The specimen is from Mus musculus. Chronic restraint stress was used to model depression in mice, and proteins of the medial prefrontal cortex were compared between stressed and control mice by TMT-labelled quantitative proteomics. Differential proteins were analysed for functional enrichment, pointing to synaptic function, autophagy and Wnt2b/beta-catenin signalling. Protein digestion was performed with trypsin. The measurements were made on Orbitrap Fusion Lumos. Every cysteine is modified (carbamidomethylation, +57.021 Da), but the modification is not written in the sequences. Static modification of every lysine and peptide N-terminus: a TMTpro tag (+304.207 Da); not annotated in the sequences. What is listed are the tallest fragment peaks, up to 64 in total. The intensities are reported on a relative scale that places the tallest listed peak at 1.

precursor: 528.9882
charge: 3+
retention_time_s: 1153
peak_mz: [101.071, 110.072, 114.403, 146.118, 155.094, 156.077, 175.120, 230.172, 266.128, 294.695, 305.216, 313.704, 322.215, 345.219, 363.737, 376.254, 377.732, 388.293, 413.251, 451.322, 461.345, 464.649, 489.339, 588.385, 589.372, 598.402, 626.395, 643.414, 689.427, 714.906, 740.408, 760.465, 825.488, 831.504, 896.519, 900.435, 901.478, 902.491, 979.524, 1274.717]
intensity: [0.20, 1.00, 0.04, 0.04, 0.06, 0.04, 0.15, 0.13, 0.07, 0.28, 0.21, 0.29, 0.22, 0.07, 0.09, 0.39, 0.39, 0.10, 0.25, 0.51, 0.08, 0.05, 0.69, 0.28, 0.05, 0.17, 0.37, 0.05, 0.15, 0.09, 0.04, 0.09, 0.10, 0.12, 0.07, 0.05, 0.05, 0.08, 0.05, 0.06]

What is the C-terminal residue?
That is lysine (K).

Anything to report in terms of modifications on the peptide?
Nope.

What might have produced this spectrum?
AIHQAATHK, very high, 99%

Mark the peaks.
101.07	imm Q
110.07	imm H
266.13	HQ internal
294.70	y2^2
305.22	intact tag
313.70	b3^2
345.22	y3^2
376.25	b1
377.73	b4^2
413.25	b5^2
451.32	y1
461.35	a2
489.34	b2
588.39	y2
598.40	a3
626.40	b3
689.43	y3
760.47	y4
825.49	b5
831.50	y5

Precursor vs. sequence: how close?
Since the calculated m/z is 528.9870, the error works out to +2.2 ppm.